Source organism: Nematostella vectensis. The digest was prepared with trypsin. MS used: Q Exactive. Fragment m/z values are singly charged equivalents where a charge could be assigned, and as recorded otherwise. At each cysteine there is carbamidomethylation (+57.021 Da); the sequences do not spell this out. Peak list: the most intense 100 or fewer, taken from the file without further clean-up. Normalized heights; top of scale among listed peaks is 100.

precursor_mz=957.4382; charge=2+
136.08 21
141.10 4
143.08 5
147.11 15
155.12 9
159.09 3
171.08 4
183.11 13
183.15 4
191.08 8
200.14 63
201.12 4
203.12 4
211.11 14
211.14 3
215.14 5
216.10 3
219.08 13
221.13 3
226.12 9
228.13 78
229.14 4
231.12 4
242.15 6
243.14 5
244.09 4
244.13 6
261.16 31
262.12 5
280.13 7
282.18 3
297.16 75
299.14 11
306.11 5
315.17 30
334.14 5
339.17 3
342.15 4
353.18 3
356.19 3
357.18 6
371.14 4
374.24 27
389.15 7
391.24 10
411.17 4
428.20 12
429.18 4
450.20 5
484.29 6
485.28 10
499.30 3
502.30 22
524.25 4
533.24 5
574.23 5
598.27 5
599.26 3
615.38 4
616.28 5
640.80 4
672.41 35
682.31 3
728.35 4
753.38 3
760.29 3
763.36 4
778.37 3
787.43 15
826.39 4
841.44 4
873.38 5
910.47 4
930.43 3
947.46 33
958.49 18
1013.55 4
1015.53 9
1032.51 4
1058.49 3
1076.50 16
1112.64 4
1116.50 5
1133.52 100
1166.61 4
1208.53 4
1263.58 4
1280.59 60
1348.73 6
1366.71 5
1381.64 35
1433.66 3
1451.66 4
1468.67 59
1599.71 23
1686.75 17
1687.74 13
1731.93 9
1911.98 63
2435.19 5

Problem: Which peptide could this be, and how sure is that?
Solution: NLSMSTFGECDGLQLNK
Certainty: high

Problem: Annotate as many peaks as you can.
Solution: y1 = 147.11 | int(LS-H2O) = 183.11 | int(SM-CO) = 191.08 | a2 = 200.14 | int(LS) = 201.12 | b2-NH3 = 211.11 | int(SM) = 219.08 | b2 = 228.13 | b2 iso1 = 229.14 | int(LQ) = 242.15 | y2-NH3 = 244.13 | y2 = 261.16 | b3-H2O = 297.16 | int(SMS) = 306.11 | b3 = 315.17 | int(FGE) = 334.14 | int(QLN) = 356.19 | y3 = 374.24 | b4-H2O = 428.20 | b4-NH3 = 429.18 | y4-H2O = 484.29 | y4-NH3 = 485.28 | y4 = 502.30 | b5 = 533.24 | y5 = 615.38 | b6-H2O = 616.28 | y11++ = 640.80 | y6 = 672.41 | y12-H2O++ = 682.31 | y7 = 787.43 | y8-NH3 = 930.43 | y8 = 947.46 | y9-H2O = 1058.49 | y9 = 1076.50 | y10-NH3 = 1116.50 | y10 = 1133.52 | y11-NH3 = 1263.58 | y11 = 1280.59 | y12 = 1381.64 | y13 = 1468.67 | y14 = 1599.71 | y15 = 1686.75 | y15 iso1 = 1687.74

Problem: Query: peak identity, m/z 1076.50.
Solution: The signal at m/z 1076.50 is annotated y9: the last 9 residues (ECDGLQLNK), charge 1+.

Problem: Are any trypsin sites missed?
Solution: The peptide contains none.

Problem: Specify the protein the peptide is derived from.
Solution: Coronin (NEMVEDRAFT_v1g157985, A7RFP3), residues 496 to 512.

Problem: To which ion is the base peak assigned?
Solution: The ion y10 gives the peak at m/z 1133.52; it corresponds to the last 10 residues (GECDGLQLNK), charge 1+.